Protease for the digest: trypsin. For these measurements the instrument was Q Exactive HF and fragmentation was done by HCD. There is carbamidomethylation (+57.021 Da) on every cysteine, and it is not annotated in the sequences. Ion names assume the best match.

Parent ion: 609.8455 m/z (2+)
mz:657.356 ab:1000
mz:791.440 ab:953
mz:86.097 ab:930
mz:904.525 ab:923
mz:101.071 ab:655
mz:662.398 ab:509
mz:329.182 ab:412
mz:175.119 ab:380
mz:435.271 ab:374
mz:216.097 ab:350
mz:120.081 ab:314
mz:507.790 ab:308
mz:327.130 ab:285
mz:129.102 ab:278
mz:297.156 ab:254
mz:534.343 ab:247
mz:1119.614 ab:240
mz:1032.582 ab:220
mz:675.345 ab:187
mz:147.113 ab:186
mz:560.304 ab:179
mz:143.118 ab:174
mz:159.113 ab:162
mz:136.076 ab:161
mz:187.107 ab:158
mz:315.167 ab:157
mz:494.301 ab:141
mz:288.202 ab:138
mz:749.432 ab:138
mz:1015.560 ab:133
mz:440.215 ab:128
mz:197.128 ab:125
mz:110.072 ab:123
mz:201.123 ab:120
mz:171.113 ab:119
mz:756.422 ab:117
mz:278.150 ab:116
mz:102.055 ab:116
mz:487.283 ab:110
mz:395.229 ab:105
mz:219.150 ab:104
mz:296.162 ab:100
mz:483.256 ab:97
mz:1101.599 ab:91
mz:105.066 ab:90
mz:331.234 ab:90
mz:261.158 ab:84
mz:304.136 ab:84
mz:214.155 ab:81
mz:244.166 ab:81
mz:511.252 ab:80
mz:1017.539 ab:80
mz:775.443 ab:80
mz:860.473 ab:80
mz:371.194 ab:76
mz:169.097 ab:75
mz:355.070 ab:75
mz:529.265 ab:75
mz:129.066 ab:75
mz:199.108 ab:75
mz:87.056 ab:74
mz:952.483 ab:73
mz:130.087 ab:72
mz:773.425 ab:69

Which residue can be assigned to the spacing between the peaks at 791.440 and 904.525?
The residue mass of leucine or isoleucine (L/I) is 113.084, which matches the gap of 113.085.

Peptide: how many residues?
10 residues.

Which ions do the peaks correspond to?
86.097 immonium L/I, 101.071 immonium Q, 102.055 immonium E, 120.081 immonium F, 159.113 a2, 169.097 b2-H2O, 175.119 y1, 187.107 b2, 216.097 internal SQ, 261.158 internal FI, 288.202 y2, 297.156 b3-H2O, 315.167 b3, 329.182 internal SQL, 371.194 internal QLE, 435.271 y3, 507.790 y8-H2O++, 534.343 y4, 662.398 y5, 773.425 y6-H2O, 791.440 y6, 904.525 y7, 1015.560 y8-NH3, 1032.582 y8, 1101.599 y9-H2O, 1119.614 y9

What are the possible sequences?
VSQLEQVFIR (0.99)

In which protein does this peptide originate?
Small nuclear ribonucleoprotein Sm D3 (pdam_00022583, A0A3M6TJS5, Pocillopora damicornis), residues 55 to 64 (other genes whose proteins hold it: 1).